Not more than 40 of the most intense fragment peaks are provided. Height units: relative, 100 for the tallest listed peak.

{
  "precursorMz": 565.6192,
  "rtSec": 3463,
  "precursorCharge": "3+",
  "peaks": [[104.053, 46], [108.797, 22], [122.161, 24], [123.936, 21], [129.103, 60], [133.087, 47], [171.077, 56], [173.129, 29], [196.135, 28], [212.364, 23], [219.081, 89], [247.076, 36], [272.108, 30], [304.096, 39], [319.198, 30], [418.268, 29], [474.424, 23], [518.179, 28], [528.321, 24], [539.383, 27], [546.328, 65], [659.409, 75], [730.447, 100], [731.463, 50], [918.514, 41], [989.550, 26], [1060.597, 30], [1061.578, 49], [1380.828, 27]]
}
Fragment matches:
| m/z | ion |
|---|---|
| 319.198 | y(3) +TAK |
| 418.268 | y(4) +V |
| 546.328 | y(5) +Q |
| 659.409 | y(6) +I |
| 730.447 | y(7) +A |
| 918.514 | y(9) +GM |
| 989.550 | y(10) +A |
| 1060.597 | y(11) +A |
| 247.076 | b(2) +DM |
| 304.096 | b(3) +G |
| 129.103 | y(1)-H2O |
| 528.321 | y(5)-H2O |
| 518.179 | b(5)-H2O |
| 219.081 | a(2) |
| 104.053 | Imm-M |
Best candidate: DMGMTVAAGMAIQVTAK
Probability: 99%
PTMs: none
Formula: C70H123N19O23S3
Mass error: +9.2 ppm
Intensity explained: 61%
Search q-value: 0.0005
Residues whose order the peaks leave open: D1-M2, M4-V6, G9-M10, T15-K17

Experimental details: Species in the dataset: Nitratidesulfovibrio vulgaris str. Hildenborough and Methanococcus maripaludis S2. The proteins underwent trypsin digestion. Tandem mass spectra were obtained on Orbitrap Exploris 480 by means of HCD fragmentation.